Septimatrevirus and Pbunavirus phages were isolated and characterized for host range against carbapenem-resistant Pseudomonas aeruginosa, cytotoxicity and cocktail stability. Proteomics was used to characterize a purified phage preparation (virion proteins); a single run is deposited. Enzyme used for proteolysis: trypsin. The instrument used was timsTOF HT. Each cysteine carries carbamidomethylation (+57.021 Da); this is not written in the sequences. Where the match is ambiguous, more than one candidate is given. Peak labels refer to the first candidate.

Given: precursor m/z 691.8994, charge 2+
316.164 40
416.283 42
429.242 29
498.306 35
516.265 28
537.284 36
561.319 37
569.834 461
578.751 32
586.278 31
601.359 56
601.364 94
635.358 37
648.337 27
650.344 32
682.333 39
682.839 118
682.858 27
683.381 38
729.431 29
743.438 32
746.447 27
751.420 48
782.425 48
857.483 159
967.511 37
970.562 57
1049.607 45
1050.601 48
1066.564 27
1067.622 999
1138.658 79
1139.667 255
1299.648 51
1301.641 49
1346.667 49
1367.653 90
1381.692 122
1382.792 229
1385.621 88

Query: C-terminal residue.
Lysine (K)

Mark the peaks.
y4 (416.283), y6 +GQ (601.364), y7 +Q (729.431), y8 +Q (857.483), y8++ (429.242), y9 +I (970.562), y10 +P (1067.622), y11 +A (1138.658), y11++ (569.834), y12++ +M (635.358), b3 +LMA (316.164), b7 (782.425), b9 +GQ (967.511), b10 +V (1066.564), y10-NH3 (1050.601), y11-NH3++ (561.319), precursor-NH3++ (683.381)

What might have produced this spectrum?
LMAPIQQGQVIGK
Estimated confidence: near certain, 99%